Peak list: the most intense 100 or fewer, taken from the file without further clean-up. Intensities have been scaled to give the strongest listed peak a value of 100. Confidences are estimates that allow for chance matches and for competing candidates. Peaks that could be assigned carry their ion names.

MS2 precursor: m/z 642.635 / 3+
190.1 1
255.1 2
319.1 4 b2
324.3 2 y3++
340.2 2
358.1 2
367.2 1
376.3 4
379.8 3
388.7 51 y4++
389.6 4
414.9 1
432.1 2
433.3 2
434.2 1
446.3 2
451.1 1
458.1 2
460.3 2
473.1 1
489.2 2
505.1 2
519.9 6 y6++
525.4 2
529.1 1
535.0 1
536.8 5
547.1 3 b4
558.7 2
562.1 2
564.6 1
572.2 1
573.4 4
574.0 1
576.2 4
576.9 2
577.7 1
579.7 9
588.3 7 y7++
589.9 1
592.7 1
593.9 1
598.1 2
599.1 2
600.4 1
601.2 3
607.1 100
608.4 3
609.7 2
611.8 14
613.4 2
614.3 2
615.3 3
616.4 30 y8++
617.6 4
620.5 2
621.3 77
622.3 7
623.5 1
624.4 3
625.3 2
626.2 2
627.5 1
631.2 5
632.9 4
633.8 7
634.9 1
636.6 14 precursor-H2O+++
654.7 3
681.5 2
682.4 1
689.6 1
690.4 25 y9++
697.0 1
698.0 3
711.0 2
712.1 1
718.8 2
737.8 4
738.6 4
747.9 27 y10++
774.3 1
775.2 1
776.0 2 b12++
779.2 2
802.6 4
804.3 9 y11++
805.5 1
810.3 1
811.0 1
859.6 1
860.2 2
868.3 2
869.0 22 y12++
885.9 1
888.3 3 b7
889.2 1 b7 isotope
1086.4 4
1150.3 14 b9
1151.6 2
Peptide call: [Acetyl]-M[Oxidation]ELDFGHFDERDK[TMT6plex]
Posterior probability: 99%
Chemical formula: C81[13C]4H125N20[15N]O28S
Cleavages seen: 10 of 12
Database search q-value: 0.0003
Protein match: Neuronal migration protein doublecortin (Dcx, O88809)
Residues: 1-13
Precursor neutral mass: 1924.883 Da
Order taken from the database: F8-D9, R11-D12

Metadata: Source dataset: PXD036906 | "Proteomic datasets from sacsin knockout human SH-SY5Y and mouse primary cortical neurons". Sample origin: Mus musculus. The study asks how loss of sacsin, the protein mutated in the inherited cerebellar ataxia ARSACS, causes cellular deficits. Sacsin knockout and wild type human SH-SY5Y cells and mouse primary cortical neurons were profiled by proteome, phosphoproteome, kinome and surfaceome analyses. The single run here is a TMT-multiplexed primary neuron proteome search result that combines both genotypes. enzyme=trypsin. Frag. method: CID. Fragments were measured at unit resolution, so match them within 0.5 m/z.